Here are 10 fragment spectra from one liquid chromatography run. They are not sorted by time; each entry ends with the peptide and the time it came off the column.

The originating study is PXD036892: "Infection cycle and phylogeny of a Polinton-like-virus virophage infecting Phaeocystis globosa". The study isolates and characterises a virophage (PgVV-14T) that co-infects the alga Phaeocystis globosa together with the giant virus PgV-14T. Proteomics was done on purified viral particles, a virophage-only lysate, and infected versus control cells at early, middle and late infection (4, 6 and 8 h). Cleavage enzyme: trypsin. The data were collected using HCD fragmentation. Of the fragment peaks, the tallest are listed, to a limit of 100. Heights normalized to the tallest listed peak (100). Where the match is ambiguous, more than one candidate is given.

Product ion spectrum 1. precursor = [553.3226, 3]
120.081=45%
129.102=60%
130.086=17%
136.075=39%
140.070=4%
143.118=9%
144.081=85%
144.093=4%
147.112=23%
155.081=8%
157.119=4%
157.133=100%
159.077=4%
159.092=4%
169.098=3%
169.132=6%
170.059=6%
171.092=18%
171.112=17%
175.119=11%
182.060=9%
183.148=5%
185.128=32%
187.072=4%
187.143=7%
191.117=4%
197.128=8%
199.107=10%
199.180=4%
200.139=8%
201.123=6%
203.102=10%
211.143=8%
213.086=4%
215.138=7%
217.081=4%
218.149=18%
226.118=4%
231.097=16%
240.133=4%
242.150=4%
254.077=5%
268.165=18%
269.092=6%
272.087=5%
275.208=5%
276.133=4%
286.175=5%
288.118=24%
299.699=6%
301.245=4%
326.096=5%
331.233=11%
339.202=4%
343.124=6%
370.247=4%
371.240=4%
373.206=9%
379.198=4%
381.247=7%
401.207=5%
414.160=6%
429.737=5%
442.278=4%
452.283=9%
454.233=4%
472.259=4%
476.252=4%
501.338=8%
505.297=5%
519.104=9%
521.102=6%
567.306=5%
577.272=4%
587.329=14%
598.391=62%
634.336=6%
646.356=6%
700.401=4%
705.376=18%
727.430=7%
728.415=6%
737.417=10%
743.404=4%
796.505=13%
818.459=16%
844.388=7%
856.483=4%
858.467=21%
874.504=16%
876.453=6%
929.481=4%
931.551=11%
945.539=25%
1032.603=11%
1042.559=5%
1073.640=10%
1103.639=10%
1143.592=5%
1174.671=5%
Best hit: ALTEGIKAFEPGLLAK
Confidence: confident
Annotation:
imm F: 120.081
y1-18: 129.102
y1-17: 130.086
y1: 147.112
a2: 157.133
b2: 185.128
y2-18: 200.139
y2-17: 201.123
y2: 218.149
b3-18: 268.165
b3: 286.175
internal TEG: 288.118
y6(2+): 299.699
y3: 331.233
internal GIKA: 370.247
internal PGLL: 381.247
internal PGLLA: 452.283
b5-18: 454.233
internal KAFE: 476.252
y5: 501.338
y6: 598.391
y7: 727.430
y14-18(2+): 728.415
y14(2+): 737.417
y8-18: 856.483
y8: 874.504
y9: 945.539
b10-18: 1042.559
y10: 1073.640
RT: 102.7 min

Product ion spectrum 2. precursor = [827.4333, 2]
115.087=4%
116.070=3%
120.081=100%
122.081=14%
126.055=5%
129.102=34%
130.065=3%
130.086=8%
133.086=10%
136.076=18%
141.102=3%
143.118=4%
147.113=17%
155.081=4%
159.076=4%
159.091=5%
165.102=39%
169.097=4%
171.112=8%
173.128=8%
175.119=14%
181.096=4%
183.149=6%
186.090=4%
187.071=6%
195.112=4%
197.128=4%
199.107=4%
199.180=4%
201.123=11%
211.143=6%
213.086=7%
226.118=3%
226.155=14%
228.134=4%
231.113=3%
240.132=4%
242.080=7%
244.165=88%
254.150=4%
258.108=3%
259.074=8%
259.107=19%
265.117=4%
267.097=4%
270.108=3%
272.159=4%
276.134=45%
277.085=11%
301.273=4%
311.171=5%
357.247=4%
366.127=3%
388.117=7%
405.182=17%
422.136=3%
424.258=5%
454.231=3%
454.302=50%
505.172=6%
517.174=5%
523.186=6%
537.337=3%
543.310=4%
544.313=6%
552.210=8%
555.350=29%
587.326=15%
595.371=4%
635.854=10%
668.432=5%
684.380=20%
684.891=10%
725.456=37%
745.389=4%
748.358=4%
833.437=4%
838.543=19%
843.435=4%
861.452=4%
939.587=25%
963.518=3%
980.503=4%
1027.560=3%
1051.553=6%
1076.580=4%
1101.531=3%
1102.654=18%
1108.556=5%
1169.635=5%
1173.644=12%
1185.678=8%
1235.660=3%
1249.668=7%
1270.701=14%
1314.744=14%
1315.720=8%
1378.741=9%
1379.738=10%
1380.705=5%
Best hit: FQEM[+15.9949]YTLGITPLPK
Confidence: confident
Annotation:
imm F: 120.081
y1-18: 129.102
y1-17: 130.086
imm Y: 136.076
internal LG-28: 143.118
y1: 147.113
internal LG: 171.112
internal TP-18: 181.096
internal PL-28: 183.149
internal TP: 199.107
internal PL: 211.143
y2-18: 226.155
y2: 244.165
internal TLG-18: 254.150
internal QE: 258.108
internal EM[+15.9949]-18: 259.074
b2-17: 259.107
internal YT: 265.117
internal TLG: 272.159
b2: 276.134
internal EM[+15.9949]: 277.085
y3: 357.247
y4: 454.302
y5-18: 537.337
y10-17(2+): 543.310
b4: 552.210
y5: 555.350
y6: 668.432
y7: 725.456
y13-17(2+): 745.389
y8: 838.543
y9: 939.587
y10: 1102.654
y11-64: 1185.678
RT: 100.0 min

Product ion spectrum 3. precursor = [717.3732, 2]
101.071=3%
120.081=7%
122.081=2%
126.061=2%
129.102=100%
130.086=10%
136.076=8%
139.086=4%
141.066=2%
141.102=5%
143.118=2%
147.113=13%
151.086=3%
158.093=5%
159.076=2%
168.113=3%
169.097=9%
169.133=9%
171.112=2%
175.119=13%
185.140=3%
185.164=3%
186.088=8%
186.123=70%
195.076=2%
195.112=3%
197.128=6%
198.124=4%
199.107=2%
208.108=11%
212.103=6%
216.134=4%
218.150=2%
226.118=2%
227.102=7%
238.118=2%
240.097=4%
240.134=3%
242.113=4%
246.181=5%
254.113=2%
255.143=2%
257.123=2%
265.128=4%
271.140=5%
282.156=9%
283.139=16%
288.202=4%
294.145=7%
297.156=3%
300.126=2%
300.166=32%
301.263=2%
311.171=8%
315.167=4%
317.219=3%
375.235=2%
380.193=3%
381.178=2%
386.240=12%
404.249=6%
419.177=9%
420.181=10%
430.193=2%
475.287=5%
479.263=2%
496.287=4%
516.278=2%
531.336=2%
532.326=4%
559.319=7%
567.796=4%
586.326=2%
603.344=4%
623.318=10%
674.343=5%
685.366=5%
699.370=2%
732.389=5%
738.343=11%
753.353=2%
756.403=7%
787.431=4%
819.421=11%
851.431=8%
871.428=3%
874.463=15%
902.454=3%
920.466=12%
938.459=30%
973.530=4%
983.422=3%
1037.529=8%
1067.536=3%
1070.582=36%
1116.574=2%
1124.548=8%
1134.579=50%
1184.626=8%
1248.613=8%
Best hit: GKNPVSLDTM[+15.9949]SIR
Confidence: confident
Annotation:
y1-17: 158.093
b2-18: 168.113
b2-17: 169.097
y1: 175.119
b2: 186.123
b3-18: 282.156
b3-17: 283.139
y2: 288.202
b3: 300.166
internal NPV: 311.171
y3: 375.235
b4-17: 380.193
b5-17: 479.263
b5: 496.287
y5-64: 559.319
y10(2+): 567.796
y5: 623.318
y6-64: 674.343
y6: 738.343
y7-64: 787.431
y7: 851.431
y8-64: 874.463
y8: 938.459
y9-64: 973.530
y9: 1037.529
y10-64: 1070.582
y10-18: 1116.574
y10: 1134.579
y11-64: 1184.626
y11: 1248.613
RT: 41.4 min

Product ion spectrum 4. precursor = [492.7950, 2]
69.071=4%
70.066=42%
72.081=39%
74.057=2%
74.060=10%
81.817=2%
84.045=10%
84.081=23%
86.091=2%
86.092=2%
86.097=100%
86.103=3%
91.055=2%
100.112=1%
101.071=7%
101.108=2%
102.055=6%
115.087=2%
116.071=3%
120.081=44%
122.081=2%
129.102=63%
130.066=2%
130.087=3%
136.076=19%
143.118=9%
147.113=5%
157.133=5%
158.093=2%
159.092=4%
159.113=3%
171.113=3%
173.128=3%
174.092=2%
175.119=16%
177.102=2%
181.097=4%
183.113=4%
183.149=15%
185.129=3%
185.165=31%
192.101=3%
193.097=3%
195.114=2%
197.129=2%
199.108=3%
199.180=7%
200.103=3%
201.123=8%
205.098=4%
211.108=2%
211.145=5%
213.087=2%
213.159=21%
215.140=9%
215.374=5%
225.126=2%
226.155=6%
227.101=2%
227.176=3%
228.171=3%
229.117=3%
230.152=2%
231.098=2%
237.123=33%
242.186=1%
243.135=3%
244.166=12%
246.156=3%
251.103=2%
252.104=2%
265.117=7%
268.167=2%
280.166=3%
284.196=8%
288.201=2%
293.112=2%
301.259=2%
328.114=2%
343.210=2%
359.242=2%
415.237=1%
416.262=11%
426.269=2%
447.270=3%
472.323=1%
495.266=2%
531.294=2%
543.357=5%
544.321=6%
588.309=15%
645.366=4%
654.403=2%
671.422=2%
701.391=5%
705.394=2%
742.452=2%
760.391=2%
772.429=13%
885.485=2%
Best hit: VLAIGDGIAR
Confidence: confident
Annotation:
imm V: 72.081
imm L/I: 86.097
y1-17: 158.093
y1: 175.119
a2: 185.165
b2: 213.159
y2: 246.156
b3: 284.196
y3: 359.242
y4: 416.262
y6: 588.309
y7: 701.391
y8: 772.429
RT: 58.9 min

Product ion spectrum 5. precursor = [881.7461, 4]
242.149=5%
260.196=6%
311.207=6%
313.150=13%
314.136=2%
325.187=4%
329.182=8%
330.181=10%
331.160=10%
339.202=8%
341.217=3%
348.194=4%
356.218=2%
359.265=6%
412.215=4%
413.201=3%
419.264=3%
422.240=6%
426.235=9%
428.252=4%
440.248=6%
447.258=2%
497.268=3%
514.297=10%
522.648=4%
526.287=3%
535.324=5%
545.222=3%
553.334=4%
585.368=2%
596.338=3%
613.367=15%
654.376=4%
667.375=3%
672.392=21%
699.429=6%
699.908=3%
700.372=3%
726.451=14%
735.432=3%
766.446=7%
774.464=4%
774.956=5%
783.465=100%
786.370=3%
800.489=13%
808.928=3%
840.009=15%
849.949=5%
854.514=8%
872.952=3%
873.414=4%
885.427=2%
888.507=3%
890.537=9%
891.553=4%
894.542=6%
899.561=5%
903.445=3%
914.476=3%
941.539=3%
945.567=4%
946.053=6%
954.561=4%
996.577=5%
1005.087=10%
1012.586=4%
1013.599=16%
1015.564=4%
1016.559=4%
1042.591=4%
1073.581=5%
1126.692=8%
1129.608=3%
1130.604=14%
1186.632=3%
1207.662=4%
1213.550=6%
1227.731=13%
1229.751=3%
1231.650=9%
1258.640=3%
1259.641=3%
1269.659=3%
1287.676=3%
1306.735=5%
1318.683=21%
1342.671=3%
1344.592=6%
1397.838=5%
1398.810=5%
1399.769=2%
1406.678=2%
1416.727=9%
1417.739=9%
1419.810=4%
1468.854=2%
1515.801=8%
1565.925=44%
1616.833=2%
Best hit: GKTNIVIQSTSGTEVTQTIPAGLTINVKPTDVIK
Confidence: confident
Annotation:
internal IQ: 242.149
y2: 260.196
internal TQT-18: 313.150
internal PTD: 314.136
internal TNI: 329.182
internal TQT: 331.160
internal IPAG: 339.202
internal VIQ: 341.217
y3: 359.265
internal PTDV: 413.201
internal TNIV: 428.252
internal QTIP: 440.248
b5-17: 497.268
b5: 514.297
y15(3+): 522.648
internal PTDVI: 526.287
internal PAGLTI: 553.334
a6: 585.368
b6-17: 596.338
b6: 613.367
y6-18: 654.376
y6: 672.392
y13(2+): 699.429
b7: 726.451
y15-18(2+): 774.464
y15-17(2+): 774.956
y15(2+): 783.465
y7: 800.489
b16(2+): 808.928
y16(2+): 840.009
b8: 854.514
b17(2+): 872.952
y17(2+): 890.537
y8: 899.561
b18-18(2+): 914.476
b9: 941.539
y18-18(2+): 945.567
y18-17(2+): 946.053
y18(2+): 954.561
y9-17: 996.577
y19(2+): 1005.087
y9: 1013.599
b10: 1042.591
y10: 1126.692
b12: 1186.632
y11: 1227.731
y13: 1397.838
y27(2+): 1399.769
b14: 1416.727
b14 M+1: 1417.739
b15: 1515.801
y15: 1565.925
b16: 1616.833
RT: 113.0 min

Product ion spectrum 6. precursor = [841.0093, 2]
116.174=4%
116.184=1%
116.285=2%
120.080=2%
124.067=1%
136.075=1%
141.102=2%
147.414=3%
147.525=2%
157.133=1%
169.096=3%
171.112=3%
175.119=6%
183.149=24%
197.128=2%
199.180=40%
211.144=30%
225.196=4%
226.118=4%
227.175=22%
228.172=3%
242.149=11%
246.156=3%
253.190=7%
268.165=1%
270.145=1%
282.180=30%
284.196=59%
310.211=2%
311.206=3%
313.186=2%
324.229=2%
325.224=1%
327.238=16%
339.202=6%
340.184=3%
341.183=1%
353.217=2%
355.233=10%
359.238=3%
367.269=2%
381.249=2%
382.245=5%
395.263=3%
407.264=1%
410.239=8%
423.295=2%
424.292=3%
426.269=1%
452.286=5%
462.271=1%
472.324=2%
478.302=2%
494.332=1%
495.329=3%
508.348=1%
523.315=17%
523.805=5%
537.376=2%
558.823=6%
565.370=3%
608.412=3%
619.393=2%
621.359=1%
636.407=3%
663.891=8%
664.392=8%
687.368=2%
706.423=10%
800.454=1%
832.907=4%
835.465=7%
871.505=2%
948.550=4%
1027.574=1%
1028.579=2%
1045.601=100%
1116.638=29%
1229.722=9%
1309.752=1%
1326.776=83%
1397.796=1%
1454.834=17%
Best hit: LIGAPLAPLESFLLAR
Confidence: confident
Annotation:
imm F: 120.080
internal AP-28: 141.102
internal AP: 169.096
internal IG: 171.112
y1: 175.119
internal PL-28: 183.149
a2: 199.180
internal PL: 211.144
internal GAP: 226.118
b2: 227.175
internal IGA: 242.149
y2: 246.156
internal APL: 282.180
b3: 284.196
a4: 327.238
internal IGAP: 339.202
internal PLE: 340.184
internal APLA: 353.217
b4: 355.233
y3: 359.238
internal LAPL: 395.263
a5: 424.292
b5: 452.286
y4: 472.324
a6: 537.376
y10(2+): 558.823
b6: 565.370
a7: 608.412
y5: 619.393
internal PLAPLE: 621.359
b7: 636.407
y12(2+): 663.891
y12(2+) M+1: 664.392
internal PLESFL: 687.368
y6: 706.423
y7: 835.465
y8: 948.550
y9-17: 1028.579
y9: 1045.601
y10: 1116.638
y11: 1229.722
y12-17: 1309.752
y12: 1326.776
y14: 1454.834
RT: 134.4 min

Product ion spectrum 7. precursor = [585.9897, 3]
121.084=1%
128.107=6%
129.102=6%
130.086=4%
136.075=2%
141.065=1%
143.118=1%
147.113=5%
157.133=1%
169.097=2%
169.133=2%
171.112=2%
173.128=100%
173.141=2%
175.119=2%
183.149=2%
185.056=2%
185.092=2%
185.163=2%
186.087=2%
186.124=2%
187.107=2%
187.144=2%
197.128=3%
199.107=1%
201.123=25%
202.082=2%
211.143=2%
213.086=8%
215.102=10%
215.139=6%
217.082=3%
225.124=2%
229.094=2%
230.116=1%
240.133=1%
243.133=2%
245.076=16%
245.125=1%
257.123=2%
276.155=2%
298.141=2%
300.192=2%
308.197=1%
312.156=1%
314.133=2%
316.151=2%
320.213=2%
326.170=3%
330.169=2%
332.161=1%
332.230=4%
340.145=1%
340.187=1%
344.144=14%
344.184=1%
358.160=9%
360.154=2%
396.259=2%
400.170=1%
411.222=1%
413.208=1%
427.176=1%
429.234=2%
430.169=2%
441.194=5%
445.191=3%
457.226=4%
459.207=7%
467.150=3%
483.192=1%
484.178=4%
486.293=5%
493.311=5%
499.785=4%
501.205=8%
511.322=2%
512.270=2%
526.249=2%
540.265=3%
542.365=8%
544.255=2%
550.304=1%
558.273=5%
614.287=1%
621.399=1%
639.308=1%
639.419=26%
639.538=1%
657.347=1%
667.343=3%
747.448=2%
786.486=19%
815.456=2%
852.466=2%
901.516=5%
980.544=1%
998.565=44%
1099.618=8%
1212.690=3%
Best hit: SIVDELTPDFPPIGKK
Confidence: confident
Annotation:
y1-18: 129.102
y1-17: 130.086
internal IG-28: 143.118
y1: 147.113
internal IG: 171.112
a2: 173.128
internal PI-28: 183.149
internal PD-28: 185.092
internal GK: 186.124
internal VD-28: 187.107
internal LT-28: 187.144
internal LT-18: 197.128
internal TP: 199.107
b2: 201.123
internal PI: 211.143
internal PD: 213.086
internal VD: 215.102
internal LT: 215.139
internal DE-28: 217.082
internal EL-18: 225.124
internal EL: 243.133
internal DE: 245.076
b3: 300.192
internal PPI: 308.197
internal TPD: 314.133
y6(2+): 320.213
internal ELT-18: 326.170
y3: 332.230
internal VDE: 344.144
internal ELT: 344.184
internal DEL: 358.160
internal PDF: 360.154
internal PIGK: 396.259
internal IVDE: 457.226
internal DELT: 459.207
internal PPIGK: 493.311
y9(2+): 499.785
b5-18: 526.249
y5: 542.365
b5: 544.255
y10(2+): 550.304
y6: 639.419
b6: 657.347
internal PDFPPI: 667.343
y7: 786.486
y8: 901.516
y9-18: 980.544
y9: 998.565
y10: 1099.618
y11: 1212.690
RT: 113.7 min

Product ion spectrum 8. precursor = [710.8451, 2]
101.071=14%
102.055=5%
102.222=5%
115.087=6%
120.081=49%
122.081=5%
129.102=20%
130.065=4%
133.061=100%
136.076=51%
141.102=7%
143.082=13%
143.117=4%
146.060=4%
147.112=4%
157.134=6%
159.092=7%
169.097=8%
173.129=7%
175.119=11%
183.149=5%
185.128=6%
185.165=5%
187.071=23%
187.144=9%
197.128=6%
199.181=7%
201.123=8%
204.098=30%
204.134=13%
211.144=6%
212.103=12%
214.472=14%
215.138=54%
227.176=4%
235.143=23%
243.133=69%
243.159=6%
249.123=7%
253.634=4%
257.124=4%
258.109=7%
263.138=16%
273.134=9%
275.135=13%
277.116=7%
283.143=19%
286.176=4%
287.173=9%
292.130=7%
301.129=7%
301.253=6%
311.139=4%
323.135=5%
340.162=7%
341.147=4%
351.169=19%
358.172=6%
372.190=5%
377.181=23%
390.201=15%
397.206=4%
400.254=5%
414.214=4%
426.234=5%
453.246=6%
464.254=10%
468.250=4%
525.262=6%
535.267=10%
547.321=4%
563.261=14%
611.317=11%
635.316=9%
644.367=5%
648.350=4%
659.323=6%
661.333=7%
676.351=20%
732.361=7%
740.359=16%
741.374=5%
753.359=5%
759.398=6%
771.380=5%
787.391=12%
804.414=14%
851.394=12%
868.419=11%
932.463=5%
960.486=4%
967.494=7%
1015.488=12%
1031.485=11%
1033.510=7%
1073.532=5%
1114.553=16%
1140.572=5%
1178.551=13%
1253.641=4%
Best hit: IEFYQEFLM[+15.9949]GK
Confidence: confident
Annotation:
imm Q: 101.071
imm E: 102.055
imm F: 120.081
y1-18: 129.102
imm Y: 136.076
y1: 147.112
y2: 204.134
a2: 215.138
b2: 243.133
y3-64: 287.173
y3: 351.169
b3-18: 372.190
b3: 390.201
y4-64: 400.254
y4: 464.254
y5-64: 547.321
y5: 611.317
y6: 740.359
y7-17: 851.394
y7: 868.419
y8: 1031.485
y9-64: 1114.553
y9: 1178.551
RT: 120.0 min

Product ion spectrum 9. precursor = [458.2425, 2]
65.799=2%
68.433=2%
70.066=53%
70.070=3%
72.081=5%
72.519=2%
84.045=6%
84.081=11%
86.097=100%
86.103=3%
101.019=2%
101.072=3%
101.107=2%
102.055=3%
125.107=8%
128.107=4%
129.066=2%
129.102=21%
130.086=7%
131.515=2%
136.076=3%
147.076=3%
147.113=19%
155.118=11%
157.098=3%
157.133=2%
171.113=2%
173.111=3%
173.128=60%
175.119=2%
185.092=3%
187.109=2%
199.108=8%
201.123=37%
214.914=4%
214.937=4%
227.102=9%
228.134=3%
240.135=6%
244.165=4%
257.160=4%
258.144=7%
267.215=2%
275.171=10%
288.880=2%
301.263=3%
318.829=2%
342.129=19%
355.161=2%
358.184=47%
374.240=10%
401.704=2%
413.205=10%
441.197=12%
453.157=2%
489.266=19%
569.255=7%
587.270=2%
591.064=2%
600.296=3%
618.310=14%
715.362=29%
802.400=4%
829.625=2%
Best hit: LSPEDVQK
Confidence: confident
Annotation:
imm P: 70.066
imm V: 72.081
imm E-18: 84.045
imm K-17: 84.081
imm L/I: 86.097
imm Q: 101.072
imm K: 101.107
imm E: 102.055
y1-18: 129.102
y1-17: 130.086
y1: 147.113
internal SP-28: 157.098
a2: 173.128
internal SP: 185.092
internal PE-28: 199.108
b2: 201.123
internal PE: 227.102
internal VQ: 228.134
y2-18: 257.160
y2-17: 258.144
y2: 275.171
internal PED: 342.129
y6(2+): 358.184
y3: 374.240
y7(2+): 401.704
internal PEDV: 441.197
y4: 489.266
internal PEDVQ: 569.255
y5-18: 600.296
y5: 618.310
y6: 715.362
y7: 802.400
RT: 22.7 min

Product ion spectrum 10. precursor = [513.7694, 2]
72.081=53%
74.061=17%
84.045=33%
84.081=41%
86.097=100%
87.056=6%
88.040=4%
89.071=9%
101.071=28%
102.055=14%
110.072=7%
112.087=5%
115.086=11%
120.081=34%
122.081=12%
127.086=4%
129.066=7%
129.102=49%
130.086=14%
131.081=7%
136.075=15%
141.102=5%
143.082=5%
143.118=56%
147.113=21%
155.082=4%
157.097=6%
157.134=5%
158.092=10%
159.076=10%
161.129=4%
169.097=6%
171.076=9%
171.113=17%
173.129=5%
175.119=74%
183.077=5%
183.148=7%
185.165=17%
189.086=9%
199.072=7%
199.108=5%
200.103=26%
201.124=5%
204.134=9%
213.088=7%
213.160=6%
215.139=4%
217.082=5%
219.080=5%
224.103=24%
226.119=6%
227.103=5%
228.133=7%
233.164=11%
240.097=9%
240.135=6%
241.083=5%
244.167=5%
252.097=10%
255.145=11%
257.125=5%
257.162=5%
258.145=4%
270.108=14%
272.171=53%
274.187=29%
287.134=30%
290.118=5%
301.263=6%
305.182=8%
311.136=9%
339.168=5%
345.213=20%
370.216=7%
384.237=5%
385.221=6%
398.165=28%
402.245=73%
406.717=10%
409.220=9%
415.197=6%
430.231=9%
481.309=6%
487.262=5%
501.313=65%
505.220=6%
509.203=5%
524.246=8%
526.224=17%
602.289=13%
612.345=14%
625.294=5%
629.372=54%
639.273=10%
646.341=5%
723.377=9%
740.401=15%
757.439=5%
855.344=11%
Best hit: [-17.0265]-QSAQQVQVR
Confidence: confident
Annotation:
imm V: 72.081
a1: 84.045
imm Q: 101.071
imm R-17: 112.087
y1-17: 158.092
a2: 171.076
y1: 175.119
b2: 199.072
b3-18: 252.097
y2-17: 257.162
b3: 270.108
y2: 274.187
internal SAQ: 287.134
y3-18: 384.237
y3-17: 385.221
b4: 398.165
y3: 402.245
y4: 501.313
b5-17: 509.203
b5: 526.224
y5-17: 612.345
b6: 625.294
y5: 629.372
y6-17: 740.401
RT: 25.5 min